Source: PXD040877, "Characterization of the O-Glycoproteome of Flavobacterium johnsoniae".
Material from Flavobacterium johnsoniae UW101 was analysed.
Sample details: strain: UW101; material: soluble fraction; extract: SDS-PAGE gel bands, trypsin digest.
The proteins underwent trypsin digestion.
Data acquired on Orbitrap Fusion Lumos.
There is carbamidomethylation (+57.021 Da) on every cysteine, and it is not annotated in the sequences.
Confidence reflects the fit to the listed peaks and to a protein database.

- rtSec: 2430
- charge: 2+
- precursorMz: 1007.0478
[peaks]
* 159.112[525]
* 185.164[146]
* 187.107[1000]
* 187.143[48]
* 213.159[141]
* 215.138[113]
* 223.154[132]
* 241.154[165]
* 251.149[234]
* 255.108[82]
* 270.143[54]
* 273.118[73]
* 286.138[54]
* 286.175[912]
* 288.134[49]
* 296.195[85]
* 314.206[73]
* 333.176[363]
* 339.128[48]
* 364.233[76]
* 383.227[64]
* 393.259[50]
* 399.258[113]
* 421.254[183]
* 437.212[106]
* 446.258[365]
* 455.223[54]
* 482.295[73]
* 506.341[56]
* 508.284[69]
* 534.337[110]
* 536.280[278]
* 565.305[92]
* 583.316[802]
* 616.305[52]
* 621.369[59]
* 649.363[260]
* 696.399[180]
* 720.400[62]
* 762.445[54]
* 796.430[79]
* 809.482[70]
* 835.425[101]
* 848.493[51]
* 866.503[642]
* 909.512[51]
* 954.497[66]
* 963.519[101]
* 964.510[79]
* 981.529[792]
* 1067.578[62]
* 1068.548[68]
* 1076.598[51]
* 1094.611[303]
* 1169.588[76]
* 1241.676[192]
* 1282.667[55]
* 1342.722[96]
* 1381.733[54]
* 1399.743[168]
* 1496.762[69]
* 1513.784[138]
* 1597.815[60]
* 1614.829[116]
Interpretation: SVVLTNGTFLN[Deamidated]GLIHIGEK
Confidence: 99%
Modifications: deamidation on N11; Share of listed intensity explained: 81%; Species: Flavobacterium johnsoniae
Matched peaks:
187.107: b2
286.175: b3
583.316: y5
981.529: y9
866.503: y8
159.112: a2
446.258: y4
333.176: y3
1094.611: y10
251.149: int(IH)
1241.676: y11
421.254: int(GLIH)
696.399: y6
1399.743: y13
185.164: int(VL-28)
213.159: int(VL)
1513.784: y14
223.154: int(IH-28)
1614.829: y15
399.258: b4
215.138: int(LT)
437.212: int(HIGE)
963.519: y9-18
1342.722: y12
565.305: y5-18
296.195: int(VLT-18)
255.108: int(TNG-18)
964.510: y9-17
364.233: int(LIH)
273.118: int(TNG)
482.295: b5-18
314.206: int(VLT)
809.482: y7
1496.762: y14-17
1597.815: y15-17
1381.733: y13-18
286.138: int(LN[Deamidated]G)
848.493: y8-18
1076.598: y10-18
187.143: int(LT-28)